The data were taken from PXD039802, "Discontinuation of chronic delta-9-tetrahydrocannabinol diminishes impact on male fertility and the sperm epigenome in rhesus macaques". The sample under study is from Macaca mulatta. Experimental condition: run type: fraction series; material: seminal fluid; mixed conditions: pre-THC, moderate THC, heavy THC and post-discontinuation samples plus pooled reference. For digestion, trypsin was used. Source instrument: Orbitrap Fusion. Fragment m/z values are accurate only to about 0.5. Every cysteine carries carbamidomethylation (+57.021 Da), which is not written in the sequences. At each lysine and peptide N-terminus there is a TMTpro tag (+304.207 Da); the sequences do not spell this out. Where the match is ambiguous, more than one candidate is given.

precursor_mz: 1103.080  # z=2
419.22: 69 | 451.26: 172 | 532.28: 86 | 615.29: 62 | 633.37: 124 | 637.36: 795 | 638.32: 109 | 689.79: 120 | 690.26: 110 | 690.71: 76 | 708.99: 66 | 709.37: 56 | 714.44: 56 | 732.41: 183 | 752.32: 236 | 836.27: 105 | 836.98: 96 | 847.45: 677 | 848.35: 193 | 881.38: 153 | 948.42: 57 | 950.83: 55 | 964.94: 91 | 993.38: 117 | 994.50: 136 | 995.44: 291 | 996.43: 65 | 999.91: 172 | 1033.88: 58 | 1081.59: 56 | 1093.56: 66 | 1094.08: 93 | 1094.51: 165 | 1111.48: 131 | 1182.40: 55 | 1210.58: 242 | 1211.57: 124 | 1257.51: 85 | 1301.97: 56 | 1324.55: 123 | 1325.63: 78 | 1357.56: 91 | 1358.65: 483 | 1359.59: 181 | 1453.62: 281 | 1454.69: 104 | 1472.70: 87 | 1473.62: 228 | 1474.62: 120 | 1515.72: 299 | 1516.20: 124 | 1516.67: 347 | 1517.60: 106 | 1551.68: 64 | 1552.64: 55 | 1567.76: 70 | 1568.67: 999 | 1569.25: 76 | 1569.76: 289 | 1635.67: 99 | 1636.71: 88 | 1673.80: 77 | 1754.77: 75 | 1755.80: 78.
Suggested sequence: NLTVDTYVNEN[+0.9840]GEK
Reliability: almost certain
PTMs: deamidation on N11; Chemical formula: C83[13C]14H155N19[15N]4O34; Calculated monoisotopic mass: 2204.1458 Da; Share of listed intensity explained: 68%
Peak annotations: y1+ at 451.26, y3+ at 637.36, y4+ at 752.32, y5+ at 881.38, y6+ at 995.44, y8+ at 1257.51, y9+ at 1358.65, y10+ at 1473.62, y12+ at 1673.80, b1+ at 419.22, b2+ at 532.28, b3+ at 633.37, b4+ at 732.41, b5+ at 847.45, b6+ at 948.42, b7+ at 1111.48, b8+ at 1210.58, b9+ at 1324.55, b10+ at 1453.62, b11+ at 1568.67, b13+ at 1754.77, b3-H2O+ at 615.29, b4-H2O+ at 714.44, b7-H2O+ at 1093.56, b11-NH3+ at 1551.68, precursor-H2O++ at 1094.08, y3+ M+1 at 638.32, b5+ M+1 at 848.35, y6+ M+1 at 996.43, b8+ M+1 at 1211.57, b9+ M+1 at 1325.63, y9+ M+1 at 1359.59, b10+ M+1 at 1454.69, y10+ M+1 at 1474.62, b11-NH3+ M+1 at 1552.64, b13+ M+1 at 1755.80